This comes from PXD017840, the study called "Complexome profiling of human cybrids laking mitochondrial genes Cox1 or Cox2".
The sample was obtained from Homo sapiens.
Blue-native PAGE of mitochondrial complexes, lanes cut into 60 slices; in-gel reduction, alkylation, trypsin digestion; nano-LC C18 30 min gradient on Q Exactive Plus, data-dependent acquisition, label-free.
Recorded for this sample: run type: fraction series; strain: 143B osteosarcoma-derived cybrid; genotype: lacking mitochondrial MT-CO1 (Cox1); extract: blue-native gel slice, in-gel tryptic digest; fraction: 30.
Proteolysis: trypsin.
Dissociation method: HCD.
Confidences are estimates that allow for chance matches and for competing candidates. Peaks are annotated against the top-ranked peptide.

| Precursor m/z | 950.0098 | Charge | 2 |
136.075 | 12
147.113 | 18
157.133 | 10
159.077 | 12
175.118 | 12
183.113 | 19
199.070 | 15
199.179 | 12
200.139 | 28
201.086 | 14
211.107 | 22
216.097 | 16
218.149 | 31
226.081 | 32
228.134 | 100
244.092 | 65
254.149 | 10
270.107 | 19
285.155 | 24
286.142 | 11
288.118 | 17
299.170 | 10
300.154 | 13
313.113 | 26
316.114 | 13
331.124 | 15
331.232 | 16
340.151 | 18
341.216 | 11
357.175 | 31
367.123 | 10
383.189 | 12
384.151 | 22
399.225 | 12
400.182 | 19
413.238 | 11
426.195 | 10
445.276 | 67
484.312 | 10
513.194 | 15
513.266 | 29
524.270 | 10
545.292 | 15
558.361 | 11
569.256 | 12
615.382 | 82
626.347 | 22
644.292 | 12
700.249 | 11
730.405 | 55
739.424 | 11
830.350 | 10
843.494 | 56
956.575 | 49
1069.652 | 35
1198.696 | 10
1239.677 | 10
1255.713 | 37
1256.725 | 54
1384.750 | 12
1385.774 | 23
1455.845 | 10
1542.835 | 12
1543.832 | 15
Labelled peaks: 147.113 y1+ +K, 218.149 y2+ +A, 331.232 y3+ +I, 445.276 y4+ +N, 558.361 y5+ +I, 615.382 y6+ +G, 730.405 y7+ +D, 843.494 y8+ +I, 956.575 y9+ +I, 1069.652 y10+ +I, 1198.696 y11+ +E, 1255.713 y12+ +G, 1384.750 y13+ +E, 1542.835 y15+ +SA, 228.134 b2+ +IN, 357.175 b3+ +E, 644.292 b6+ +SAE, 830.350 b8+ +GE, 211.107 b2-NH3+, 340.151 b3-NH3+, 426.195 b4-H2O+, 200.139 a2+, 159.077 int. SA, 201.086 int. AE, 216.097 int. NE-CO, 226.081 int. NE-H2O, 244.092 int. NE, 270.107 int. ESA-H2O, 285.155 int. GIN, 286.142 int. IDG, 288.118 int. ESA, 299.170 int. NIA, 300.154 int. GEI, 313.113 int. NES-H2O, 316.114 int. EGE, 331.124 int. NES, 341.216 int. INI, 399.225 int. IIDG, 400.182 int. DGIN, 413.238 int. GEII, 1256.725 y12+ iso1, 1543.832 y15+ iso1
Best candidate: INESAEGEIIIDGINIAK
Estimated probability: 99%
Mass error: +2.8 ppm
Backbone bonds with an ion: 15 of 17
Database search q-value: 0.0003
Organism: Homo sapiens
Measured neutral mass: 1898.005 Da
Stretches of unproven order: I1-N2, S4-A5